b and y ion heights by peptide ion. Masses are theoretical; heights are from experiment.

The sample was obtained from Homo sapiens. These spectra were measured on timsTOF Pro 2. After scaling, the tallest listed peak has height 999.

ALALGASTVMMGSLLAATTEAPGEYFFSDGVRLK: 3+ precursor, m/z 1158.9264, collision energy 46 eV
256.166 558 b3
369.250 720 b4
426.271 366 b5
497.308 949 b6
584.340 440 b7
685.388 633 b8
687.415 403 y6
709.359 651 y12²⁺
784.456 999 b9
793.404 329 y14²⁺
857.925 776 y15²⁺
908.449 707 y16²⁺
915.497 149 b10
994.492 459 y18²⁺
1030.010 540 y19²⁺
1046.537 81 b11
1068.584 558 y9
1143.094 713 y21²⁺
1186.610 521 y22²⁺
1190.591 298 b13
1215.121 292 y23²⁺
1231.647 130 y10
1280.641 273 y24²⁺
1346.161 533 y25²⁺
1395.696 503 y26²⁺
1446.219 484 y27²⁺
1489.736 689 y28²⁺
1525.254 571 y29²⁺
1553.765 316 y30²⁺
1645.825 769 y32²⁺

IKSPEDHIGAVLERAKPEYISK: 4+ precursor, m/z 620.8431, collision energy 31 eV
242.186 265 b2
510.292 646 y4
546.314 979 y9²⁺
574.309 612 b11²⁺
670.341 401 b6
695.372 727 b13²⁺
780.941 999 y14²⁺
807.400 646 b7
837.483 313 y15²⁺
920.484 571 b8
963.526 150 y17²⁺
977.505 544 b9
1067.568 761 b19²⁺

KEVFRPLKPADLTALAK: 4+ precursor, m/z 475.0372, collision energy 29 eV
218.150 505 y2
330.695 866 b5²⁺
331.234 537 y3
357.213 271 b3
402.271 537 y4
450.263 377 y9²⁺
499.811 563 b8²⁺
503.319 648 y5
514.311 250 y10²⁺
583.856 531 b10²⁺
616.403 399 y6
619.379 914 y12²⁺
641.369 824 b11²⁺
660.383 393 b5
697.430 648 y13²⁺
731.430 999 y7
748.435 489 b13²⁺
770.964 839 y14²⁺
783.954 420 b14²⁺
802.467 234 y8
870.520 516 b7
899.520 611 y9
998.615 96 b8
1140.699 377 y11
1394.815 287 b12
1495.863 48 b13

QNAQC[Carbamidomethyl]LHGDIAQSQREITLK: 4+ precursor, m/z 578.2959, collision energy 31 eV
260.197 671 y2
314.146 583 b3
361.245 999 y3
380.240 700 y6²⁺
512.717 787 b9²⁺
569.259 759 b10²⁺
587.333 685 y10²⁺
643.875 751 y11²⁺
712.323 992 b13²⁺
729.899 940 y13²⁺
759.472 357 y6
798.429 846 y14²⁺
854.403 583 b15²⁺
854.971 853 y15²⁺
934.986 452 y16²⁺
974.563 642 y8
1102.621 350 y9

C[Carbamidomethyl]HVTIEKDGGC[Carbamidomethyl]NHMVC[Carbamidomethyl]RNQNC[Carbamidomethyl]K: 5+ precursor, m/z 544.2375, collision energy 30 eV
307.143 408 y2
498.213 426 b4
539.748 999 y8²⁺
605.268 550 y9²⁺
611.297 940 b5
673.797 532 y10²⁺
686.293 775 b12²⁺
740.340 650 b6
810.834 633 y12²⁺
839.345 751 y13²⁺
979.420 290 y7
1078.488 355 y8
1210.538 449 y20²⁺

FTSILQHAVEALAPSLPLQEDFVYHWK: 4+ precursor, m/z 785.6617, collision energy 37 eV
249.123 285 b2
333.192 442 y2
470.251 400 y3
499.277 463 b9²⁺
562.324 123 b5
563.798 604 b10²⁺
599.317 842 b11²⁺
633.314 642 y4
655.859 523 b12²⁺
690.382 302 b6
691.377 480 b13²⁺
731.362 672 y11²⁺
732.383 425 y5
783.420 200 b15²⁺
787.904 298 y12²⁺
827.441 357 b7
879.451 412 y6
879.946 782 y14²⁺
898.478 196 b8
915.465 999 y15²⁺
994.478 196 y7
997.547 200 b9
1009.060 544 b19²⁺
1123.521 280 y8
1126.589 213 b10
1197.626 259 b11
1251.579 400 y9
1310.710 302 b12
1364.663 255 y10
1381.747 306 b13
1461.716 200 y11

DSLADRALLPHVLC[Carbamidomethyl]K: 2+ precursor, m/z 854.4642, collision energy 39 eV
420.228 999 y3
658.315 810 b6
753.408 927 y6
842.437 378 b8
955.521 99 b9
1288.701 594 b12

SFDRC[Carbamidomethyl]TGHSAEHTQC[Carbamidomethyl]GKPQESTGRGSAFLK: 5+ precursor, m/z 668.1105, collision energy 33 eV
407.265 572 y3
481.201 999 b8²⁺
689.360 785 y13²⁺
693.286 668 b12²⁺
743.810 675 b13²⁺
767.314 599 b6
824.336 489 b7
936.526 351 y9
980.413 606 b17²⁺
1023.558 413 y10
1152.601 69 y11
1385.565 338 b12

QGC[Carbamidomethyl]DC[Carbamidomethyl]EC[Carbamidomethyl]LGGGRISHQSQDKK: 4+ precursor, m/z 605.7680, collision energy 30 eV
275.208 466 y2
461.145 884 b4
605.325 557 y5
621.176 399 b5
642.344 207 y11²⁺
670.855 999 y12²⁺
699.366 451 y13²⁺
733.384 298 y6
750.218 259 b6
755.908 413 y14²⁺
835.923 437 y15²⁺
870.443 408 y7
910.249 125 b7
957.475 279 y8
980.460 428 y17²⁺